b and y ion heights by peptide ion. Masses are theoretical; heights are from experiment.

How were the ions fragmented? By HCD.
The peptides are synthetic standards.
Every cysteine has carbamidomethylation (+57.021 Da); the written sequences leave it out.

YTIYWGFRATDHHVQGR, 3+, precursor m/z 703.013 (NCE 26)
265.118 19 b2
298.667 10 y5²⁺
367.196 33 y6²⁺
378.202 10 b3
459.267 5 y4
596.326 10 y5
662.337 10 y11²⁺
690.848 38 y12²⁺
733.385 10 y6
783.887 52 y13²⁺
824.886 5 b13²⁺
865.419 100 y14²⁺
921.961 62 y15²⁺
972.485 24 y16²⁺
1087.536 5 b8
1374.648 10 b11

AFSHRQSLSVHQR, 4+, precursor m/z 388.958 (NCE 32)
175.119 37 y1
219.113 11 b2
220.622 51 y3²⁺
270.156 9 y4²⁺
303.178 45 y2
313.672 9 y5²⁺
370.876 3 y9³⁺
407.701 4 b7²⁺
416.562 27 y10³⁺
440.236 100 y3
445.573 49 y11³⁺
464.243 3 b8²⁺
494.596 11 y12³⁺
507.759 5 b9²⁺
539.305 31 y4
555.810 19 y9²⁺
624.339 25 y10²⁺
626.337 84 y5
667.855 25 y11²⁺
739.421 8 y6
826.453 5 y7
954.512 4 y8

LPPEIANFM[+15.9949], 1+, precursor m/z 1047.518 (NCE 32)
166.053 12 y1
211.144 37 b2
308.197 8 b3
313.122 25 y2
427.165 12 y3
437.239 100 b4
550.324 37 b5
621.361 18 b6
735.404 22 b7
837.381 15 y7
882.472 12 b8
934.434 55 y8

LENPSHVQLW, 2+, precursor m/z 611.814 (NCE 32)
205.097 99 y1
243.134 100 b2
318.181 50 y2
357.177 17 b3
389.198 5 b7²⁺
446.240 5 y3
453.227 8 b8²⁺
678.321 14 b6
682.367 13 y5
769.399 6 y6
777.389 40 b7
866.452 55 y7
905.448 74 b8
980.495 43 y8
1018.532 30 b9
1109.537 7 y9

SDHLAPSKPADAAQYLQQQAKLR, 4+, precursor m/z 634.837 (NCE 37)
175.119 23 y1
288.203 18 y2
340.125 100 b3
416.298 17 y3
453.209 73 b4
487.335 46 y4
524.246 100 b5
567.641 15 y15³⁺
595.794 14 b12²⁺
615.394 55 y5
621.299 13 b6
631.312 29 b13²⁺
638.362 12 y10²⁺
673.881 11 y11²⁺
695.341 31 b14²⁺
709.399 15 y12²⁺
743.452 61 y6
766.913 10 y13²⁺
802.431 12 y14²⁺
850.958 23 y15²⁺
871.511 76 y7
984.595 34 y8
1147.658 34 y9

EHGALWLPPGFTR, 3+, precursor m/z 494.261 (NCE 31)
175.119 5 y1
267.109 4 b2
289.158 28 y5²⁺
324.130 3 b3
337.685 100 y6²⁺
347.669 3 b6²⁺
395.167 8 b4
423.235 1 y3
480.257 17 y4
508.251 23 b5
577.309 98 y5
674.362 88 y6
694.331 51 b6
787.446 2 y7
807.415 28 b7

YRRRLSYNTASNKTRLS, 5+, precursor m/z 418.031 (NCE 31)
106.050 16 y1
211.463 1 b4³⁺
219.134 3 y2
238.645 1 y4²⁺
249.158 2 b5³⁺
278.168 5 b6³⁺
302.692 5 y5²⁺
320.172 1 b2
332.523 4 b7³⁺
359.714 2 y6²⁺
370.537 28 b8³⁺
375.235 18 y3
403.230 8 y7²⁺
404.220 39 b9³⁺
427.899 13 b10³⁺
438.749 7 y8²⁺
456.909 9 b11³⁺
476.283 100 y4
494.924 5 b12³⁺
498.280 7 b7²⁺
537.625 2 y14³⁺
555.302 26 b8²⁺
604.378 14 y5
605.826 6 b9²⁺
641.344 12 b10²⁺
684.860 3 b11²⁺
718.421 4 y6
805.453 3 y7